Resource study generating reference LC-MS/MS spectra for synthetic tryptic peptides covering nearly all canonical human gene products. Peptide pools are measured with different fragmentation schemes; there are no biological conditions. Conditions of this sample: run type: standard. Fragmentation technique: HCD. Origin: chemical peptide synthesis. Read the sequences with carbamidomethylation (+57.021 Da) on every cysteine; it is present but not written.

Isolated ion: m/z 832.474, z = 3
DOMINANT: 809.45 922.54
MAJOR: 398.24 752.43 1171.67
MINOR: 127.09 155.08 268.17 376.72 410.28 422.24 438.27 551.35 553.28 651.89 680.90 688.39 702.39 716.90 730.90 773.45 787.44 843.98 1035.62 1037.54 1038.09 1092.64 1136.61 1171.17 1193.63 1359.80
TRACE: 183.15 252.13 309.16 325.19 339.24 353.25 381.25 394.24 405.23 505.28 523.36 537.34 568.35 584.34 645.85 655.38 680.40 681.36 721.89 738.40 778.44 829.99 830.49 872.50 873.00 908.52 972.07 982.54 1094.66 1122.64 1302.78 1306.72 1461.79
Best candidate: GPPGLMGKEGIVGPLGILGPSGLPGPK (prob. 99%)
Mods: none
Chemical formula: C114H191N29O31S
Bond coverage: 18 of 26
Precursor neutral mass: 2494.400 Da
Order not fixed by the main ion series: G1-P2, G7-K8, E9-I11, G22-L23, P24-K27
Peak assignments:
a2: 127.09
b2: 155.08
b3: 252.13
int. PGL: 268.17
b4: 309.16
int. GPLG: 325.19
y8^2: 376.72
int. PLGI: 381.25
a5: 394.24
y4: 398.24
y9^2: 405.23
b5: 422.24
int. PLGILG: 551.35
b6: 553.28
y6: 568.35
b14^2: 645.85
y14^2: 651.89
y7: 655.38
y15^2: 680.40
y15^2+i: 680.90
b15^2: 702.39
b16-H2O^2: 721.89
b16^2: 730.90
b8: 738.40
y8: 752.43
b17-H2O^2: 778.44
b17^2: 787.44
y9: 809.45
b18^2: 843.98
b19^2: 872.50
b19^2+i: 873.00
y10: 922.54
y21^2: 972.07
y11: 1035.62
b11: 1037.54
y12: 1092.64
y24^2: 1122.64
b12: 1136.61
y25^2: 1171.17
y25^2+i: 1171.67
b13: 1193.63
y14: 1302.78
y15: 1359.80